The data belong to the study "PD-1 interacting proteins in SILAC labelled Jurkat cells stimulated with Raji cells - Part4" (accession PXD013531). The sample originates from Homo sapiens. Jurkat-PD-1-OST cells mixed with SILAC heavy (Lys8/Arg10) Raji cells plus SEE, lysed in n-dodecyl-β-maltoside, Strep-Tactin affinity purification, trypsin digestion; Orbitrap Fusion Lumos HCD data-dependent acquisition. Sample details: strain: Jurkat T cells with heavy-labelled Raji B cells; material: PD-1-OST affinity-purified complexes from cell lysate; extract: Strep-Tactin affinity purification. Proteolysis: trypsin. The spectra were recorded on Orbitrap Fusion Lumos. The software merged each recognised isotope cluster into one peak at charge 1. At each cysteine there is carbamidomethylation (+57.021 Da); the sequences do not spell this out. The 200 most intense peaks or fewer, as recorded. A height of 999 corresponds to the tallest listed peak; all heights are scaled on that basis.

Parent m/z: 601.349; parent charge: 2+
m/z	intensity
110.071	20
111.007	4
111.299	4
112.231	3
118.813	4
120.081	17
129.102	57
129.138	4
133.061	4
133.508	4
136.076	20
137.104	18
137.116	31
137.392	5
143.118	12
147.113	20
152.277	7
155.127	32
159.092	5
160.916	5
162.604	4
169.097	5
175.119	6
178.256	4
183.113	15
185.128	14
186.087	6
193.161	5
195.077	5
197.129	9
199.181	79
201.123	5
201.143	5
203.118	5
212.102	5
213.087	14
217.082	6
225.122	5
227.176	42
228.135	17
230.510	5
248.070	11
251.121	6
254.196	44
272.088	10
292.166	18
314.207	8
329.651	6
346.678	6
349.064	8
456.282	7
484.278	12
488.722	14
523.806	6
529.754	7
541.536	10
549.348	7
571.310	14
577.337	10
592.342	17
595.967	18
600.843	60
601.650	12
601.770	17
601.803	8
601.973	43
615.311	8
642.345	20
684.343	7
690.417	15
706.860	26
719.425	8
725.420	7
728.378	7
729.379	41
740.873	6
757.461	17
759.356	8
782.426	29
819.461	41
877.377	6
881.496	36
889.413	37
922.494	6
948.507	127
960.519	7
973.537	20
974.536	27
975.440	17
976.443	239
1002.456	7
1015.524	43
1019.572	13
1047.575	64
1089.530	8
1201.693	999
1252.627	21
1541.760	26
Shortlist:
1) R[Label:13C(6)15N(4)]LPEAIEEVK[Label:13C(6)15N(2)] - medium, 65%
2) something else - very low, 35%
Fragment ions: p 1201.693 | b8 948.507 | b9 1047.575 | y2 254.196 | b7 819.461 | y1 155.127 | y1-H2O 137.116 | p-H2O^2 592.342 | b6 690.417 | a9 1019.572 | b5 577.337 | y8 922.494